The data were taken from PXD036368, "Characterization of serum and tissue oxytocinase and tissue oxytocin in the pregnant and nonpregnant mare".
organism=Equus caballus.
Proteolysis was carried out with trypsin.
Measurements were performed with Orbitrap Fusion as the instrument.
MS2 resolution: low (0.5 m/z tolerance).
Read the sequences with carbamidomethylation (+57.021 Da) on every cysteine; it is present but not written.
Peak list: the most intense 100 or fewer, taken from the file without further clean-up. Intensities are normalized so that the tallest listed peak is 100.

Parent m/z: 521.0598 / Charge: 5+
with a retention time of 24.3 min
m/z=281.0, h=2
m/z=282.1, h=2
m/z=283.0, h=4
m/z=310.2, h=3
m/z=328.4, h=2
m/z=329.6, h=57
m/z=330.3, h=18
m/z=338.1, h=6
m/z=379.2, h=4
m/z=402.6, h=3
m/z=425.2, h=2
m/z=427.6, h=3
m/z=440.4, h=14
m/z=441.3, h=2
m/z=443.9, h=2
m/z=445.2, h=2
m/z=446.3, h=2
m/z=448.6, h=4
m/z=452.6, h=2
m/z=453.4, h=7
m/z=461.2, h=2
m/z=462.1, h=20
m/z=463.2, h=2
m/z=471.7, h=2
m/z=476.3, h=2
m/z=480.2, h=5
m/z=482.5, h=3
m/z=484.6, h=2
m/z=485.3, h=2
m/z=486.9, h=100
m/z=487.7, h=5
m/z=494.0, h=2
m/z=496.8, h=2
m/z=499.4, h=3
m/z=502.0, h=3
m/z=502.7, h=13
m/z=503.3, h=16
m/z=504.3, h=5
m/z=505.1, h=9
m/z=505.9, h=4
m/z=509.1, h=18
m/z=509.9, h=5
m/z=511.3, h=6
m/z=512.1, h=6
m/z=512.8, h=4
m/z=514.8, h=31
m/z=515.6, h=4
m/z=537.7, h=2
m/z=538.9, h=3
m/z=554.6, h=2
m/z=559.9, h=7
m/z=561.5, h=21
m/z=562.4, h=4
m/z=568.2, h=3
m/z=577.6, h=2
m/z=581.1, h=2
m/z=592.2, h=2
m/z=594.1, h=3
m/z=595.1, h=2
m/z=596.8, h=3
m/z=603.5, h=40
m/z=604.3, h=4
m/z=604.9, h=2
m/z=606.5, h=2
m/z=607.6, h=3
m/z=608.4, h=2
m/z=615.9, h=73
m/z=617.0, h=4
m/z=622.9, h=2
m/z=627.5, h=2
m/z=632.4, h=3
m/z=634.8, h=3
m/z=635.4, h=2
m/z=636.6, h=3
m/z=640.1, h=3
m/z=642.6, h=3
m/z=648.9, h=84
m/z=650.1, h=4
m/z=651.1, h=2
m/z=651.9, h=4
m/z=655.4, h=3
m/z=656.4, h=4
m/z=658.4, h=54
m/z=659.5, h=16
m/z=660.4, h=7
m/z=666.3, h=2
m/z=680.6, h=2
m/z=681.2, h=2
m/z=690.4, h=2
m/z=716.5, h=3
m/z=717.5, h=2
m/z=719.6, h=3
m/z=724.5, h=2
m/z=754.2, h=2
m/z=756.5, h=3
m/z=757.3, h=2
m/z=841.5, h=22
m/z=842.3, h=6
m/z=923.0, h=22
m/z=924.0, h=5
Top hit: KTHIQDNHDGTYTVAYVPDLTGR
Confidence in the match: very high
Chemical formula: C113H173N33O38; Calculated monoisotopic mass: 2600.2619 Da; Error: +0.3 ppm; Share of listed intensity explained: 32%; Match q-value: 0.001; Source protein: Filamin A (FLNA, F7BH02); Position in protein: 1593-1615; Protein's organism: Equus caballus; Residues the ladder does not order: K1-I4, Q5-A15, P18-R23
Marked peaks: 658.4: y6, 329.6: y6²⁺, 480.2: b4, 841.5: b15²⁺, 923.0: b16²⁺, 648.9: b17³⁺, 561.5: y5 or b15³⁺, 659.5: y6+i